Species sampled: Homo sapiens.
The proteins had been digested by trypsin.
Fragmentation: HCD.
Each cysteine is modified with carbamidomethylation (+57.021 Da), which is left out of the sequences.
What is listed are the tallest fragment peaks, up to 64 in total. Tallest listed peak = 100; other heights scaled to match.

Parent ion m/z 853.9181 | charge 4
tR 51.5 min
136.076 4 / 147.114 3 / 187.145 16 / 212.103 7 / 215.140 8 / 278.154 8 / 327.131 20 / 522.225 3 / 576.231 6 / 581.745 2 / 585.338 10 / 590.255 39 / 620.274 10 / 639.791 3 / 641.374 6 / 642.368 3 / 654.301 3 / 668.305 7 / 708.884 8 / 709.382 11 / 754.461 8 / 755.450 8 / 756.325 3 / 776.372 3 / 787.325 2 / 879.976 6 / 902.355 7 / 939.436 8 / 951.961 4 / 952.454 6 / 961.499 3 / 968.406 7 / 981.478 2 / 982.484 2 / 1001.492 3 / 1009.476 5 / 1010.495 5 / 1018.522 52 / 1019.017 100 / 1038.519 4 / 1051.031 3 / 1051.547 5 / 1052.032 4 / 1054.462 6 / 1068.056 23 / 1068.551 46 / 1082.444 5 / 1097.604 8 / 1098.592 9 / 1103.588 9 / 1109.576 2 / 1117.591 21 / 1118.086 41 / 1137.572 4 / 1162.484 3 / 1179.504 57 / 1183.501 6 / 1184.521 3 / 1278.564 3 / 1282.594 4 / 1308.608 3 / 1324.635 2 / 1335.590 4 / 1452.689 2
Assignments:
- 147.114: y1 +K
- 278.154: y2 +M
- 522.225: y4 +ED
- 756.325: y6 +SF
- 968.406: y8 +DP
- 1082.444: y9 +N
- 1179.504: y10 +P
- 590.255: y10²⁺
- 1278.564: y11 +V
- 639.791: y11²⁺
- 641.374: b6
- 754.461: b7 +I
- 1097.604: b10 +VED
- 708.884: b12²⁺ +YR
- 1018.522: b17²⁺
- 1068.056: b18²⁺ +V
- 1117.591: b19²⁺ +V
- 1162.484: y10-NH3
- 581.745: y10-NH3²⁺
- 327.131: internal PND
- 576.231: internal PSFED
- 620.274: internal PPFYD
- 136.076: imm(Y)
- 709.382: b12²⁺ iso1
- 1019.017: b17²⁺ iso1
- 1068.551: b18²⁺ iso1
- 1118.086: b19²⁺ iso1
Likeliest peptide: RTIVNGIVEDYRPPFYDVVPNDPSFEDMK
Certainty: 90%
Modifications: none
Mass error: -0.4 ppm
Share of listed intensity explained: 72%
From protein: Activin receptor type-1-like (ACVRL1, P37023)
Position in protein: 411-439
Organism: Homo sapiens
Neutral mass: 3411.643 Da
Residues whose order the peaks leave open: R1-G6, V8-D10, Y11-R12, P13-D17, D22-P23, S24-F25, E26-D27